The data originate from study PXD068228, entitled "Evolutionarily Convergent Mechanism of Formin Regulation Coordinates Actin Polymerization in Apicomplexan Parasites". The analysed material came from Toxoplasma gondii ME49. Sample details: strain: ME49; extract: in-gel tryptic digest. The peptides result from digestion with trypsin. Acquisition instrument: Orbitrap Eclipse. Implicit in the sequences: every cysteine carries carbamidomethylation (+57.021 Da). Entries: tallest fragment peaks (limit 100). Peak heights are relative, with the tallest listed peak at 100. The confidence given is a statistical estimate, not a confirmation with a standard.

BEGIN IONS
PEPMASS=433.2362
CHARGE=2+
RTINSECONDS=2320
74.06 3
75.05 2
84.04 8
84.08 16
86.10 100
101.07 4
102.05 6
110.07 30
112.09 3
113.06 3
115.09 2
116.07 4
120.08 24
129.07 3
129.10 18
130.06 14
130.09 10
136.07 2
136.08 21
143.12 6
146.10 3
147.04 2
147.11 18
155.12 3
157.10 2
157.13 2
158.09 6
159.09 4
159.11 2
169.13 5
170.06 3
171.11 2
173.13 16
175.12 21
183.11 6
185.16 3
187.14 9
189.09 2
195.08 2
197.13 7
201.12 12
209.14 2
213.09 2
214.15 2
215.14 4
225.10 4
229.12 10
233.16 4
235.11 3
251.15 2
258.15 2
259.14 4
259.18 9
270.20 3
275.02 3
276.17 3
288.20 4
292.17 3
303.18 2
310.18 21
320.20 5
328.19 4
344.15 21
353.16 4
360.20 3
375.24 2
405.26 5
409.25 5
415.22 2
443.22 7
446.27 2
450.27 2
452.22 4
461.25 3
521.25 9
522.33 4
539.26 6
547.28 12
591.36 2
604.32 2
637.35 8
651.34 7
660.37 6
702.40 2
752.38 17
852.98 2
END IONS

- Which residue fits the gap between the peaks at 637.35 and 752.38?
  The two peaks differ by 115.03; this matches aspartate (D), residue mass 115.03.

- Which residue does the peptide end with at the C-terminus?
  K, lysine.

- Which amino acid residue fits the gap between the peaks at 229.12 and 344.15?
  Between the peaks lies a gap of 115.03, matching aspartate (D), for which the residue mass is 115.03.

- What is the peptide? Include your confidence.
  LDDLVYK
Reliability: confident, 99%

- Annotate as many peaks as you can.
  * 84.08 = K-NH3 immonium
* 86.10 = L/I immonium
* 129.10 = y1-H2O
* 130.09 = y1-NH3
* 136.08 = Y immonium
* 147.11 = y1
* 201.12 = a2
* 229.12 = b2
* 292.17 = y2-H2O
* 310.18 = y2
* 328.19 = internal DLV
* 344.15 = b3
* 409.25 = y3
* 443.22 = internal DDLV
* 522.33 = y4
* 637.35 = y5
* 752.38 = y6

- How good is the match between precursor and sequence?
  Calculated m/z: 433.2369; error: -1.7 ppm.

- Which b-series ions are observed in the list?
  b2 and b3.

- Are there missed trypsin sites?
  No.